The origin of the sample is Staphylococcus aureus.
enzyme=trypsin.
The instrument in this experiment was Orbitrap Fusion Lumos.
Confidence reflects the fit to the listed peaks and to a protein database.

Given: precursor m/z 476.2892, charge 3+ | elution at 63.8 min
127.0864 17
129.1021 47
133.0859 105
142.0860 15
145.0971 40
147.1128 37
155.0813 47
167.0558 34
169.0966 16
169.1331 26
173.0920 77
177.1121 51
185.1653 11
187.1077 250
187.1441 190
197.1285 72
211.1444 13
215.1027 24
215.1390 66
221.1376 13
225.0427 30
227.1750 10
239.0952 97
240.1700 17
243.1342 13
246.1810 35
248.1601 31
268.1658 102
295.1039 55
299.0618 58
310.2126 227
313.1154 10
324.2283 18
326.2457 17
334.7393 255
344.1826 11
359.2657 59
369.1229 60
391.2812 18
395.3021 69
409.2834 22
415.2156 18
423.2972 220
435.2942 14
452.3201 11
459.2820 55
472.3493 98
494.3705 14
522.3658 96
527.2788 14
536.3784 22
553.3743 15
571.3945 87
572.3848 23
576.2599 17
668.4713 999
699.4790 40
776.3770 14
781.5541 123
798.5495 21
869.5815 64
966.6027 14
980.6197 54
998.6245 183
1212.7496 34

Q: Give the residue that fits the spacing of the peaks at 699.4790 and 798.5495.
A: The gap amounts to 99.0705; the matching residue is valine (V) at residue mass 99.0684.

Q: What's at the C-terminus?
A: K (lysine).

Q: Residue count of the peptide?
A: 13 residues in total.

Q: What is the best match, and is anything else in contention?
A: DVTIEAVKPLLTK
ID confidence: 99%

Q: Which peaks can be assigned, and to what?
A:
  129.1021 y(1)-18
  147.1128 y(1)
  187.1077 a(2)
  215.1027 b(2)
  248.1601 y(2)
  435.2942 y(8)(2+)
  553.3743 y(5)-18
  699.4790 y(6)
  798.5495 y(7)
  869.5815 y(8)
  980.6197 y(9)-18
  998.6245 y(9)
  1212.7496 y(11)